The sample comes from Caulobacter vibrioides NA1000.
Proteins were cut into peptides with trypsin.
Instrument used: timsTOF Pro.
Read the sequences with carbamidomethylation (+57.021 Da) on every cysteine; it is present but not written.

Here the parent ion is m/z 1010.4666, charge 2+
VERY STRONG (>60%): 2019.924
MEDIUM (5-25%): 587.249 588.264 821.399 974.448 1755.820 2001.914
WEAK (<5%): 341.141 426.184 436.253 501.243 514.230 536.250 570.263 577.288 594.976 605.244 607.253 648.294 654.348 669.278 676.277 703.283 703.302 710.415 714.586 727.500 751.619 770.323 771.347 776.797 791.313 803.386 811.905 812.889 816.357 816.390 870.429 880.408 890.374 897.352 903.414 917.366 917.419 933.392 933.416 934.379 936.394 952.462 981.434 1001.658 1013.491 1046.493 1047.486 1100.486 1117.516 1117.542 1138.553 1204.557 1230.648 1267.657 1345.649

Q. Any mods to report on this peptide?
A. None to report.

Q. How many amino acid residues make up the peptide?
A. It has 19 residues.

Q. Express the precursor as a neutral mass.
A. It comes to 2018.919 Da, via (m/z − 1.00728) × 2.

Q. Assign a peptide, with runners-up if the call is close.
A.
1. YTDPQADAAIASLDSPNDR (confident, 99%)

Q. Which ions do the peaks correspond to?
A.
  501.243 y4+
  570.263 y5-H2O+
  587.249 b5-H2O+
  588.264 y5+
  703.302 y6+
  791.313 b7+
  811.905 y16-H2O++
  816.390 y7+
  903.414 y8+
  933.392 b9+
  974.448 y9+
  1046.493 b10+
  1100.486 b11-NH3+
  1117.516 b11+
  1204.557 b12+
  1755.820 y17+
  2019.924 parent+

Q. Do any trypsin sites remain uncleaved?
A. Zero.

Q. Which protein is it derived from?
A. Type 1 glutamine amidotransferase (GATase1) domain protein (CCNA_00414, A0A0H3C3K7), residues 199 to 217.

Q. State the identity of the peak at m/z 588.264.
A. m/z 588.264 is labelled y5+, which refers to the last 5 residues (SPNDR), charge 1+.